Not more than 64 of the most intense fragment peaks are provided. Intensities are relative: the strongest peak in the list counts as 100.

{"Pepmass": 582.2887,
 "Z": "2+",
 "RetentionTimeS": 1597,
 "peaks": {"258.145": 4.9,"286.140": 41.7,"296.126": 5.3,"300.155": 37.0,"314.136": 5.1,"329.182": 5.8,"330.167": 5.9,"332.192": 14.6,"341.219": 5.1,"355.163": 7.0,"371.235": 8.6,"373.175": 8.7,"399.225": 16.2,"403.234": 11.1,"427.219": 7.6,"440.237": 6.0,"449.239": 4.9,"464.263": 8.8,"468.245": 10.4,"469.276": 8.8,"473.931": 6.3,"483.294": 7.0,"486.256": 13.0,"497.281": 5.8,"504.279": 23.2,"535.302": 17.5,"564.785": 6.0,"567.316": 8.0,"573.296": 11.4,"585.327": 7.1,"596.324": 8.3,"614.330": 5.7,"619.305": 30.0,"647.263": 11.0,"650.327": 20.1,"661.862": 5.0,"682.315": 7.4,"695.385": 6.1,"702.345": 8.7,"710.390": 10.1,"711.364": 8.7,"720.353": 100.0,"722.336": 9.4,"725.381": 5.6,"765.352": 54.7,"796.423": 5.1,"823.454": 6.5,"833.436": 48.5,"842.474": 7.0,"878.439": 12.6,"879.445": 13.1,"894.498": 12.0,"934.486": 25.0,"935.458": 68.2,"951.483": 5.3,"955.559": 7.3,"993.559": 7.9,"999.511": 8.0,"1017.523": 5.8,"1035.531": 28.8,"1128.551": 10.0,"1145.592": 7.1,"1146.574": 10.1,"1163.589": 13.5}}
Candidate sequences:
1. DLGLDDAAFAR (0.99)
Theoretical neutral mass: 1162.5619 Da
Precursor mass error: +0.9 ppm
Share of listed intensity explained: 28%
Bond coverage: 6 of 10
From protein: Uncharacterized protein (MXAN_0144, Q1DFZ6)
Location: 860-870
Order taken from the database: D1-L2, A8-R11
Fragment ions: a_3 at 258.15; b_3 at 286.14; b_4 at 399.23; y_4 at 464.26; y_5 at 535.30; y_6 at 650.33; y_7 at 765.35; y_8 at 878.44; y_8 isotope at 879.45; y_9 at 935.46

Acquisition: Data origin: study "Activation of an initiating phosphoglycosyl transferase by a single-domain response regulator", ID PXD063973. The sample was prepared from Myxococcus xanthus DK 1622. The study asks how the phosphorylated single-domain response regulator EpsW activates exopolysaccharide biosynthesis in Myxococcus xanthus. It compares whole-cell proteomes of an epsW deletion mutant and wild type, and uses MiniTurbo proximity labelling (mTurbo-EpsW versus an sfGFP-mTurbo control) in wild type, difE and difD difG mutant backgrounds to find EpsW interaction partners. Experimental condition: strain: DK1622 background; material: cells. For digestion, trypsin was used. Acquisition: HCD on Orbitrap Exploris 480.